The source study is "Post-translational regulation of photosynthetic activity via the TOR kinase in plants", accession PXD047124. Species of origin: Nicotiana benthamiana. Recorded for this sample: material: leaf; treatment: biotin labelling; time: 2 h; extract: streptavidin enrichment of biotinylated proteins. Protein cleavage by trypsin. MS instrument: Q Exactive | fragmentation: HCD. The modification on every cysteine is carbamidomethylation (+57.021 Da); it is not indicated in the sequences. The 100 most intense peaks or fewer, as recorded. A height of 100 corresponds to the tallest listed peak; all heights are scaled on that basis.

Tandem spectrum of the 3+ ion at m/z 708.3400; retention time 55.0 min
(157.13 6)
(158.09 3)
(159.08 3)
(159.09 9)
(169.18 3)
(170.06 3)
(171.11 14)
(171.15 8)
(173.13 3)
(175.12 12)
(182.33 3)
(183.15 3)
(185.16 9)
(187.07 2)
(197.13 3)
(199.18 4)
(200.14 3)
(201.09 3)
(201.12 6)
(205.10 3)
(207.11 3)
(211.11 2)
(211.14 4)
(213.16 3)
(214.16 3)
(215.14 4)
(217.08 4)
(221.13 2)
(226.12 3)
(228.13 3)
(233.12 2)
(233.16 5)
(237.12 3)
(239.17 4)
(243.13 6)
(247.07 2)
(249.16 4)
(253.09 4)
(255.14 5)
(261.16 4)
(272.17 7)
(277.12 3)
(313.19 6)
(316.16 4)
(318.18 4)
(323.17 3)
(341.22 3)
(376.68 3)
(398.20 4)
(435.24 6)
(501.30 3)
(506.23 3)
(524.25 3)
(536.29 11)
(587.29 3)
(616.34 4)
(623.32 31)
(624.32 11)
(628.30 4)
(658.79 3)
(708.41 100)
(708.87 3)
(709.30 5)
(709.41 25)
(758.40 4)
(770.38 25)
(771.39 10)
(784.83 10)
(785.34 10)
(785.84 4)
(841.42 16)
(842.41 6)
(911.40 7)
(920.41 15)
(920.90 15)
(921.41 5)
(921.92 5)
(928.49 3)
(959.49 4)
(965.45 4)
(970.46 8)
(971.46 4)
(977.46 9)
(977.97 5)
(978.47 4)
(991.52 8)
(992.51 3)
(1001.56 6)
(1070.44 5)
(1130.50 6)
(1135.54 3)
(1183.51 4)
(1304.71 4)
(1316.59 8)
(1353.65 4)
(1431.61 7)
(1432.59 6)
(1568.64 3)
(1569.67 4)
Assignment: GLIGTIHDWCEAFSTYPR
Confidence: confident, 99%
Modified residues: only the fixed ones
Molecular formula: C96H139N25O28S
Monoisotopic mass: 2121.9942 Da
Share of listed intensity explained: 39%
Cleavages seen: 15 of 17
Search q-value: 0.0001
Assignments: y(1)+ at 175.12, y(2)+ at 272.17, y(3)+ at 435.24, y(4)+ at 536.29, y(5)+ at 623.32, y(6)+ at 770.38, y(7)+ at 841.42, y(8)+ at 970.46, y(9)+ at 1130.50, y(10)+ at 1316.59, y(10)++ at 658.79, y(11)+ at 1431.61, y(12)+ at 1568.64, y(12)++ at 784.83, y(15)++ at 920.41, b(2)+ at 171.11, b(4)+ at 341.22, b(12)+ at 1353.65, y(1)-NH3+ at 158.09, y(2)-NH3+ at 255.14, y(15)-H2O++ at 911.40, b(10)-H2O+ at 1135.54, internal GT at 159.08, internal TI-H2O at 197.13, internal EA at 201.09, internal TI at 215.14, internal HD at 253.09, imm W at 159.09, y(5)+ M+1 at 624.32, y(6)+ M+1 at 771.39, y(8)+ M+1 at 971.46